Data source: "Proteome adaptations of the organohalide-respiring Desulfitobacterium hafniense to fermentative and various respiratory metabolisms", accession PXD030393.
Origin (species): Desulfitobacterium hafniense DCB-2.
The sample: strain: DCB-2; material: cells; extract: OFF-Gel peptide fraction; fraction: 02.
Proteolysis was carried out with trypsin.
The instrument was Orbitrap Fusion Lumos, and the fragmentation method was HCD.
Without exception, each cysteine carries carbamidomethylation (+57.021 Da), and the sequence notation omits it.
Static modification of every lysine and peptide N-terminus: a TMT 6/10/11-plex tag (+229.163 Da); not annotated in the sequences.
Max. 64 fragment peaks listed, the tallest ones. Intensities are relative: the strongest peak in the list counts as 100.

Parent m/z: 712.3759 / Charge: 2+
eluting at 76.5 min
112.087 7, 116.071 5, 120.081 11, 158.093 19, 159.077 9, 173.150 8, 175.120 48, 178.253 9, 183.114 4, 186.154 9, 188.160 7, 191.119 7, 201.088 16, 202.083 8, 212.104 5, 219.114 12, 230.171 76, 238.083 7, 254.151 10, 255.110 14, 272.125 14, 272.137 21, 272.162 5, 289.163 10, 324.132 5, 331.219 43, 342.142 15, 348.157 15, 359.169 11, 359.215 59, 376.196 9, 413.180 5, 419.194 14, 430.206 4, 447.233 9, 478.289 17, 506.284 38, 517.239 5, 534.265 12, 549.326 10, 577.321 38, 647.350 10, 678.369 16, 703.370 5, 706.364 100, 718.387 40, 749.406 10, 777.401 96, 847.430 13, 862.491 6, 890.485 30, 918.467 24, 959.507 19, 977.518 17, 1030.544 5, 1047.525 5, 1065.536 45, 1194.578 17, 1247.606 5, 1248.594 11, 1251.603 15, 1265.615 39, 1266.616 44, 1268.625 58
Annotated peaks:
mz,ion
175.120,y1
289.163,y2
376.196,y3
447.233,y4
534.265,y5
647.350,y6
718.387,y7
847.430,y8
918.467,y9
1065.536,y10
359.215,b1
506.284,b2
577.321,b3
706.364,b4
777.401,b5
890.485,b6
977.518,b7
158.093,y1-NH3
272.137,y2-NH3
359.169,y3-NH3
430.206,y4-NH3
517.239,y5-NH3
1047.525,y10-H2O
959.507,b7-H2O
1030.544,b8-H2O
331.219,a1
478.289,a2
549.326,a3
678.369,a4
749.406,a5
862.491,a6
703.370,parent-H2O++
159.077,SA internal
191.119,FA-CO internal
201.088,AE internal
202.083,SN internal
219.114,FA internal
254.151,ALS-H2O internal
272.125,AEA internal
272.162,ALS internal
348.157,FAE internal
419.194,FAEA internal
112.087,immonium R-NH3
120.081,immonium F
230.171,cleaved tag
Peptide call: Q[Deamidated]FAEALSASNR 0.99
Mods: deamidation on Q1
Bonds covered: 10 of 10
Protein match: Rubrerythrin (Dhaf_2235, B8FSQ7)
Position in protein: 102-112
Observed mass: 1422.737 Da
Order taken from the database: none